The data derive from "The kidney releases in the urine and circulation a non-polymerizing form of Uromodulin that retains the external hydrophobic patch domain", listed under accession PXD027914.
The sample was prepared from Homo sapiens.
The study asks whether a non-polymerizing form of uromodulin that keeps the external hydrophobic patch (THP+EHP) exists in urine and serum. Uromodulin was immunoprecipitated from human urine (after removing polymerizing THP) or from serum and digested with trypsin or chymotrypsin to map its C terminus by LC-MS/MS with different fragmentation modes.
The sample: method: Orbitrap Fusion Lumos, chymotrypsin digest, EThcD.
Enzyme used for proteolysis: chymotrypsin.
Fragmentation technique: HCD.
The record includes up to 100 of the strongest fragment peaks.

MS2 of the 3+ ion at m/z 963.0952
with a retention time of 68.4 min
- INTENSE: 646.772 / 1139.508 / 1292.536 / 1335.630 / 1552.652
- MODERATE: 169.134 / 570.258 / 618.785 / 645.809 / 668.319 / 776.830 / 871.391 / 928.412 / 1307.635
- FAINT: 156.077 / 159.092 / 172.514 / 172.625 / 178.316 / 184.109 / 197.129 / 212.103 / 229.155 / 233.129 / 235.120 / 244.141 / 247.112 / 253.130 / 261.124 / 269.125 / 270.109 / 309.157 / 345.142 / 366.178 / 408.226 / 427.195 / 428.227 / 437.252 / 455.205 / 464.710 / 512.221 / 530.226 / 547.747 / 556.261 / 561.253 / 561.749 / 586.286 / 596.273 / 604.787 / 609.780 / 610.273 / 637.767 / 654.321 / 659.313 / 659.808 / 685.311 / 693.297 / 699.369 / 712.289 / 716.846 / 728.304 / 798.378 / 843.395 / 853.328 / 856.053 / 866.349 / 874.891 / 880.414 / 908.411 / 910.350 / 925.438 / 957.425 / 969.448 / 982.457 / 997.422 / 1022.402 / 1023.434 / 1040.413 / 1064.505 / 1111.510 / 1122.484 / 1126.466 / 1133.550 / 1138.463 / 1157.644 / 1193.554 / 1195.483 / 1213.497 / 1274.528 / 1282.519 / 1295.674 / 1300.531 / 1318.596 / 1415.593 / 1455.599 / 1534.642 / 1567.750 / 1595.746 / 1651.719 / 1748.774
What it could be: {"RSPSPC[Carbamidomethyl]WGPNPVPYPGDLGC[Carbamidomethyl]HESSPH": "99%"}
Modified residues: carbamidomethylation on C6 and carbamidomethylation on C20 | Formula: C125H179N37O39S2 | Calculated mass: 2886.2602 Da | Cleavages seen: 19 of 25 | Protein match: Keratinocyte proline-rich protein (KPRP, Q5T749) | Position in protein: 496-521 | Protein's organism: Homo sapiens | Observed mass: 2886.264 Da | Stretches of unproven order: R1-S2, P3-S4, P5-C6, P9-N10, H21-E22
Interpreted peaks: 156.077 y_1; 253.130 y_2; 427.195 y_4; 693.297 y_6; 853.328 y_7; 910.350 y_8; 1023.434 y_9; 512.221 y_9++; 1138.463 y_10; 1195.483 y_11; 1292.536 y_12; 646.772 y_12++; 1455.599 y_13; 728.304 y_13++; 1552.652 y_14; 776.830 y_14++; 1651.719 y_15; 1748.774 y_16; 874.891 y_16++; 244.141 b_2; 428.227 b_4; 685.311 b_6; 871.391 b_7; 928.412 b_8; 464.710 b_8++; 1139.508 b_10; 570.258 b_10++; 618.785 b_11++; 1335.630 b_12; 668.319 b_12++; 716.846 b_13++; 1595.746 b_14; 798.378 b_14++; 235.120 y_2-H2O; 1274.528 y_12-H2O; 637.767 y_12-H2O++; 1534.642 y_14-H2O; 1122.484 b_10-NH3; 561.253 b_10-H2O++; 561.749 b_10-NH3++; 609.780 b_11-H2O++; 610.273 b_11-NH3++; 1318.596 b_12-NH3; 659.313 b_12-H2O++; 659.808 b_12-NH3++; 843.395 a_7; 1111.510 a_10; 1307.635 a_12; 1567.750 a_14; 957.425 precursor-NH3+++; 169.134 PV-CO internal; 184.109 PN-CO internal; 197.129 PV internal; 212.103 PN internal; 233.129 PY-CO internal; 261.124 PY internal; 269.125 GPN internal; 270.109 PGD internal; 309.157 PNP internal; 366.178 GPNP internal; 408.226 PNPV internal; 455.205 WGPN internal; 530.226 PYPGD internal; 712.289 PC[Carbamidomethyl]WGPN internal; 159.092 imm(W)